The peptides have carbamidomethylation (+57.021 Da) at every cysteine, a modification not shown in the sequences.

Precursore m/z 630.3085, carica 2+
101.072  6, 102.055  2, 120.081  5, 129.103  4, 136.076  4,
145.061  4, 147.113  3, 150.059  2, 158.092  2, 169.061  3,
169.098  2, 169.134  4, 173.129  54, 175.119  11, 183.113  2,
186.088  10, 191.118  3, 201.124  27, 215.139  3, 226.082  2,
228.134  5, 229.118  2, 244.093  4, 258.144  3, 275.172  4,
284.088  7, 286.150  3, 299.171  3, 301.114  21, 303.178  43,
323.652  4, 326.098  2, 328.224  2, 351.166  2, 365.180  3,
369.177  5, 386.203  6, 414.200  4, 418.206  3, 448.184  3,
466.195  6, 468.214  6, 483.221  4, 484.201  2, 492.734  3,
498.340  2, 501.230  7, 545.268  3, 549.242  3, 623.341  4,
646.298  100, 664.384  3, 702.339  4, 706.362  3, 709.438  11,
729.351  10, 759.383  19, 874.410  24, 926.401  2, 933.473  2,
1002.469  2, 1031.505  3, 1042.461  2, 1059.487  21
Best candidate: SLGQDIPMDQR 99%
PTMs: none | Formula: C51H86N16O19S | Mass error: +3.9 ppm | Intensity explained: 75% | Taxon: Homo sapiens | Residues whose order the peaks leave open: S1-L2
Peaks accounted for: imm. Q at 101.072; y1-NH3 at 158.092; a2 at 173.129; y1 at 175.119; b2-H2O at 183.113; internal GQ at 186.088; b2 at 201.124; internal DI at 229.118; internal QD at 244.093; b3 at 258.144; y2-NH3 at 286.150; internal LGQ at 299.171; internal GQD at 301.114; y2 at 303.178; y5(2+) at 323.652; b4-NH3 at 369.177; b4 at 386.203; internal LGQD at 414.200; y3 at 418.206; b5-H2O at 483.221; b5-NH3 at 484.201; y8-H2O(2+) at 492.734; b5 at 501.230; y4 at 549.242; y5 at 646.298; y6 at 759.383; y7 at 874.410; y8 at 1002.469; y9-NH3 at 1042.461; y9 at 1059.487

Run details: In terms of species, the sample is from Homo sapiens. Note that fragmentation was by HCD.